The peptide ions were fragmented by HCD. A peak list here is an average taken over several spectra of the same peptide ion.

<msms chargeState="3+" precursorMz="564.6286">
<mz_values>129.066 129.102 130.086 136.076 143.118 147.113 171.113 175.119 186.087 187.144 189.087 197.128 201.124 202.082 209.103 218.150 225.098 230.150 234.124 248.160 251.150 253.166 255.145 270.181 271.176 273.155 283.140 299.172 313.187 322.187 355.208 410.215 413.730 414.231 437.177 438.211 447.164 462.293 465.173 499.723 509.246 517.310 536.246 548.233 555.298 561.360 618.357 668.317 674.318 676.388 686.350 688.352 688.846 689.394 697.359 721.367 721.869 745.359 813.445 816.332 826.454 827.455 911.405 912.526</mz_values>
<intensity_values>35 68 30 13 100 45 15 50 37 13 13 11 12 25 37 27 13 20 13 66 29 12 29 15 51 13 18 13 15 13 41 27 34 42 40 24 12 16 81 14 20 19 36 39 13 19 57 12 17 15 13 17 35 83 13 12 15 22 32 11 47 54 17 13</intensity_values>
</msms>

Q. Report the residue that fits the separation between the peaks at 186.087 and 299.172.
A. The observed gap, 113.085, agrees with the residue mass of leucine or isoleucine (L/I), 113.084.

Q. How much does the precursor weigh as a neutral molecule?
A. 1690.864 Da. Working: subtract the proton mass 1.00728 from the m/z, then multiply by 3.

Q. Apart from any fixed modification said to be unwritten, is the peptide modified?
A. No.

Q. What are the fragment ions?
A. 129.102 [y1-H2O] | 248.160 [y2] | 271.176 [a4] | 147.113 [y1] | 186.087 [b3] | 688.846 [y12-NH3^2] | 129.066 [b2] | 813.445 [y7] | 130.086 [y1-NH3] | 230.150 [y2-H2O] | 561.360 [y5] | 688.352 [y12-H2O^2] | 462.293 [y4] | 676.388 [y6] | 299.172 [b4] | 697.359 [y12^2]

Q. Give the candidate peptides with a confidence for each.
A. GAGIQESHVHDVTITK
Match probability: 99%
Could also be: n/a

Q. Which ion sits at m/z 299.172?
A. The peak at m/z 299.172 is the ion b4, which here means the first 4 residues (GAGI), charge 1+.

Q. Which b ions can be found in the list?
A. b2, b3 and b4.

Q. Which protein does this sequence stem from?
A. Inosine-5'-monophosphate dehydrogenase (guaB, P0ADG7), residues 464 to 479.